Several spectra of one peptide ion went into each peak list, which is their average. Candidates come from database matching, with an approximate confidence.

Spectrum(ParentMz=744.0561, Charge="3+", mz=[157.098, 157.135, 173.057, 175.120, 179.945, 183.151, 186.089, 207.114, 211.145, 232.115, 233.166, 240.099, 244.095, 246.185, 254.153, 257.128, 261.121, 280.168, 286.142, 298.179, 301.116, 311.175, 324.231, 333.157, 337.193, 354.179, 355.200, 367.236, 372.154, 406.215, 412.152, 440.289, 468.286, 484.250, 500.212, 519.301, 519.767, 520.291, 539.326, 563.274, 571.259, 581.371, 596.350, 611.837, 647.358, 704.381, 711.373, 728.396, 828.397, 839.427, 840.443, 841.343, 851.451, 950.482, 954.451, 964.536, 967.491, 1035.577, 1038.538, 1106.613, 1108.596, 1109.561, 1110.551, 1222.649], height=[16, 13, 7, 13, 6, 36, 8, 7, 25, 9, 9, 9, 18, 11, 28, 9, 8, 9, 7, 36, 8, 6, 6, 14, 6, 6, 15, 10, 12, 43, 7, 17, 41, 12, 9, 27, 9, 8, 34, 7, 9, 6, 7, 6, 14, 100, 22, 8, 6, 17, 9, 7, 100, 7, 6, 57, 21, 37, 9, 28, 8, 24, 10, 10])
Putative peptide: IPISGIAGD(co2)QQAALFGQLC(cam)VK
P(correct): 99%
Molecular formula: C98H160N26O31S | Monoisotopic mass: 2229.1464 Da | Share of listed intensity explained: 61% | Source protein: Glycerol kinase (glpK, P0A6F3) | Position in protein: 238-258 | Stretches of unproven order: I1-P2, S4-G5, A7-Q11, V20-K21
Assignments: 183.151: a2+ | 186.089: int(GQ) | 211.145: b2+ | 246.185: y2+ | 257.128: int(QQ) | 280.168: int(PIS-H2O) | 298.179: int(PIS) | 324.231: b3+ | 333.157: int(FGQ) | 355.200: int(PISG) | 406.215: y3+ | 440.289: a5+ | 468.286: b5+ | 519.301: y4+ | 539.326: int(PISGIA) | 581.371: b6+ | 647.358: y5+ | 704.381: y6+ | 851.451: y7+ | 964.536: y8+ | 1035.577: y9+ | 1106.613: y10+

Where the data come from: The sample was prepared from Escherichia coli. Fragmentation mode: HCD.